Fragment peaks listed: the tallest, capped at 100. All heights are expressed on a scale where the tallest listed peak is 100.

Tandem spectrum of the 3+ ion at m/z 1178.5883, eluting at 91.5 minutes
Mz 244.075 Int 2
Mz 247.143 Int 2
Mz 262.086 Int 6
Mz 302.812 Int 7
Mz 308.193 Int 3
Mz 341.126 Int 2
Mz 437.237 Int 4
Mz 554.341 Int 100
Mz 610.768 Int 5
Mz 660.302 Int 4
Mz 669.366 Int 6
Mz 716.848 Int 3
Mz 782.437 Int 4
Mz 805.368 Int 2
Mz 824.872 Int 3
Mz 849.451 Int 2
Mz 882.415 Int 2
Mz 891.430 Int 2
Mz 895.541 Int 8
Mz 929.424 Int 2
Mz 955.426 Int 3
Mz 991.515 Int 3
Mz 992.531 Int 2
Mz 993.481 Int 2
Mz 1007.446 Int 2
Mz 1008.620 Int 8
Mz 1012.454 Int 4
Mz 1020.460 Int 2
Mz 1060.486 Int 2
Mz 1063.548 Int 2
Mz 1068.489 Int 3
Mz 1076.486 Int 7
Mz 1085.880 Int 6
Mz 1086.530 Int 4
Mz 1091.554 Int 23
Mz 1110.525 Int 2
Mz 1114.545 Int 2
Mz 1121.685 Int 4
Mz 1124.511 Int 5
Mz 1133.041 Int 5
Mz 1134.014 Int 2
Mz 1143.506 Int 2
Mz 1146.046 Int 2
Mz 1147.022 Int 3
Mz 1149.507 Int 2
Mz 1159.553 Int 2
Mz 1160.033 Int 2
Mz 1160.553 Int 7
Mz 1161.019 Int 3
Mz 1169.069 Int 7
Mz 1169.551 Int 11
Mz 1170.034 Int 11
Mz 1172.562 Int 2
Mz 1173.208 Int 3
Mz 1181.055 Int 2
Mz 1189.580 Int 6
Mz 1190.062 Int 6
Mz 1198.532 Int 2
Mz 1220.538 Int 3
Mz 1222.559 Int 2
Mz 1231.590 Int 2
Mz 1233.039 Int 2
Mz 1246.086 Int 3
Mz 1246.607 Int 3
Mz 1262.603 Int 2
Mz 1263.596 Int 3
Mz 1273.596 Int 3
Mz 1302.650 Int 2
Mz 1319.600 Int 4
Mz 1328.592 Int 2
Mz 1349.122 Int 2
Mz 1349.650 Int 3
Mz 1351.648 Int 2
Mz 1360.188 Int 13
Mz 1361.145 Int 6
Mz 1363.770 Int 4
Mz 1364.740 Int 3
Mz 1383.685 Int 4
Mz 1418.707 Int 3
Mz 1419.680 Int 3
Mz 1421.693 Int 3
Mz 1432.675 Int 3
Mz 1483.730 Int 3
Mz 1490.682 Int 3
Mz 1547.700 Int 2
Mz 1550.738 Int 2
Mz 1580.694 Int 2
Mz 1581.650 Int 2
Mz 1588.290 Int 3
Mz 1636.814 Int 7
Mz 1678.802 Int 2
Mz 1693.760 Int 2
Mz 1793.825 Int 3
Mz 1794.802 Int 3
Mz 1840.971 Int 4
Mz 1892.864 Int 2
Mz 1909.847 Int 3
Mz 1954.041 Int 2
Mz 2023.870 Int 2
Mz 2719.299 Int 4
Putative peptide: C[+57.0215]TPPIEASQC[+57.0215]HEAVLTDNFNQLLLLDPPGKR (highly likely)
Monoisotopic mass: 3532.7443 Da | Precursor error: -0.3 ppm | Cleavages seen: 14 of 30 | Protein: Plexin-B2 (Plxnb2, B2RXS4) | Species: Mus musculus
Fragment ions: 554.34 y5, 669.37 y6, 782.44 y7, 895.54 y8, 1008.62 y9, 1121.69 y10, 1840.97 y16, 1954.04 y17, 1418.71 y25^2+, 1588.29 y28^2+, 1636.81 y29^2+, 1091.55 y29^3+, 262.09 b2, 1580.69 b14, 1693.76 b15, 1794.80 b16, 1909.85 b17, 955.43 b17^2+, 2023.87 b18, 1012.45 b18^2+, 1263.60 b22^2+, 244.08 b2-H2O, 341.13 b3-H2O, 1134.01 b20-H2O^2+, 1198.53 b21-NH3^2+, 1172.56 parent-H2O^3+, 308.19 internal PPI, 437.24 internal PPIE

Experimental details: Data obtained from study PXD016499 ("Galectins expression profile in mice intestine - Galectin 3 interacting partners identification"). In terms of species, the sample is from Mus musculus. Sample details: strain: C57BL/6; material: jejunum enterocytes. The protein sample was treated with trypsin for digestion. Acquired with HCD fragmentation.